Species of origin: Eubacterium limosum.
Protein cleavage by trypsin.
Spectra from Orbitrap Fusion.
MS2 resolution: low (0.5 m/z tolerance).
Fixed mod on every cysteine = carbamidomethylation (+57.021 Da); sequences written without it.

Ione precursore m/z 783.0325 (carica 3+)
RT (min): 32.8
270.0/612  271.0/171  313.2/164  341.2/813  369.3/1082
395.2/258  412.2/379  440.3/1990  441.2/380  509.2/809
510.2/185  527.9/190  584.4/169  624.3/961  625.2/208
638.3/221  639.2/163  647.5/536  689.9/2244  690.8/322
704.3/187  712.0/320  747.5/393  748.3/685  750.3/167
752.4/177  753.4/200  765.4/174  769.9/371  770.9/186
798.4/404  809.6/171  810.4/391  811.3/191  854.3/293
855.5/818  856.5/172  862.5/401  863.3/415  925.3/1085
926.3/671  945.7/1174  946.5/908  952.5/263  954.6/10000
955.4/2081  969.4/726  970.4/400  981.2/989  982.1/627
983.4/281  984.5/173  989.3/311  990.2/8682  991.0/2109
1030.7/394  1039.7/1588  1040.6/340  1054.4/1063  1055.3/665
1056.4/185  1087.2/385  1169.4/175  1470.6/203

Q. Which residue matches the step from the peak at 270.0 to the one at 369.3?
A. The interval measures 99.3 and matches valine (V), residue mass 99.1.

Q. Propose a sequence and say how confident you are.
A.
- GLVVAPTNGCPNLEDWDGNYR | confident, 99%

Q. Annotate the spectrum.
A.
ion	m/z
y4+	509.2
y5+	624.3
y6+	810.4
y7+	925.3
y8+	1054.4
y11++	689.9
y13++	798.4
y14++	855.5
y16++	954.6
y17++	990.2
y18++	1039.7
b3+	270.0
b4+	369.3
b5+	440.3
b7+	638.3
b8+	752.4
b10+	969.4
b13++	647.5
b14++	712.0
b16++	862.5
b20++	1087.2
y17-H2O++	981.2
a4+	341.2
a5+	412.2
y16-H2O++ or y16-NH3++	945.7
b5+ 13C	441.2
y4+ 13C	510.2
y5+ 13C	625.2
y6+ 13C	811.3
y7+ 13C	926.3
b10+ 13C	970.4
y8+ 13C	1055.3

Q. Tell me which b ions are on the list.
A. b3, b4, b5, b7, b8, b10, b13, b14, b16 and b20.